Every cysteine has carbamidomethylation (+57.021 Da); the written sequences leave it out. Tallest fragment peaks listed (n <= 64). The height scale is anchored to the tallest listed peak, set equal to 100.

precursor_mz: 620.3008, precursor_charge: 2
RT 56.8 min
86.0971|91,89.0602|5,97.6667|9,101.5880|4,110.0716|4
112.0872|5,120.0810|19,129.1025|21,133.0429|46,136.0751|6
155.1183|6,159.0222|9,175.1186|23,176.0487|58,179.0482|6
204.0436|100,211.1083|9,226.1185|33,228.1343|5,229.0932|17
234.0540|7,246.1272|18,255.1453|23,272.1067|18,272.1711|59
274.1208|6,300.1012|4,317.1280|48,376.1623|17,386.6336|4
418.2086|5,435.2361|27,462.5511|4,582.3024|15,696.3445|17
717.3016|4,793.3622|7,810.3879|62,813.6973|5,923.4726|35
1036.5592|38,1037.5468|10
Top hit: [Carbamyl]-CLLNNFYPR
Reliability: 99%
Calculated mass: 1238.5866 Da
Mass error: +0.3 ppm
Explained intensity: 79%
Cleavages seen: 8 of 8
Precursor neutral mass: 1238.587 Da
Residues the ladder does not order: none
Fragment matches:
204.0436 → b1
86.0971 → immonium L/I
810.3879 → y6
272.1711 → y2
176.0487 → a1
317.1280 → b2
133.0429 → immonium C(cam)
1036.5592 → y8
923.4726 → y7
435.2361 → y3
175.1186 → y1
255.1453 → y2-NH3
120.0810 → immonium F
229.0932 → NN internal
376.1623 → NNF internal
696.3445 → y5
582.3024 → y4
793.3622 → y6-NH3
136.0751 → immonium Y
112.0872 → immonium R-NH3
228.1343 → LN internal
418.2086 → y3-NH3

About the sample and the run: Species sampled: Homo sapiens. Experimental condition: material: lung tissue; clinical group: lung squamous cell carcinoma tumor; method: label-free LC-MS/MS, Q Exactive, basic reversed-phase fractionation; fraction: bRPLC fraction 08. Fragmentation was done with HCD.